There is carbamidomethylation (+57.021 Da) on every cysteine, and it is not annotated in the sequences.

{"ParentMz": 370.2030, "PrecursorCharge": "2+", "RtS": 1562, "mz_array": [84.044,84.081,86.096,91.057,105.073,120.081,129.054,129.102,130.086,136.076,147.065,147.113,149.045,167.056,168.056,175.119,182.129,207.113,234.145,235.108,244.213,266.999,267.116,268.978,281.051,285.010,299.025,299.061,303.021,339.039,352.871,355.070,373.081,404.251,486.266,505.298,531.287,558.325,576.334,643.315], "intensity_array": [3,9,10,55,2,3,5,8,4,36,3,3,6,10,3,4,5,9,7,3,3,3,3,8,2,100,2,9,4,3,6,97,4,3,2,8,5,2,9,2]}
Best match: YATGLSK
Est. probability: 0.99
Modifications: none
Formula: C33H54N8O11
Calculated monoisotopic mass: 738.3912 Da
Error: +0.3 ppm
Share of listed intensity explained: 24%
Cleavages seen: 5 of 6
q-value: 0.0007
From protein: Uncharacterized protein (EHI_146110, C4M3Q5)
Precursor neutral mass: 738.391 Da
Order taken from the database: G4-L5
Peak assignments: y1+ = 147.113, y2+ = 234.145, y4+ = 404.251, y5+ = 505.298, y6+ = 576.334, b2+ = 235.108, y1-H2O+ = 129.102, y1-NH3+ = 130.086, y6-H2O+ = 558.325, a2+ = 207.113, Imm-K-NH3 = 84.081, Imm-L/I = 86.096, Imm-Y = 136.076

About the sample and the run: Species of origin: Entamoeba histolytica HM-1:IMSS. Experimental condition: strain: HM-1:IMSS; material: trophozoites; genotype: HA-EhRacM overexpression; treatment: DSP crosslinking; medium: BIS medium; extract: anti-HA co-immunoprecipitation eluate. The protease here was trypsin. Instrument | Orbitrap Fusion Lumos.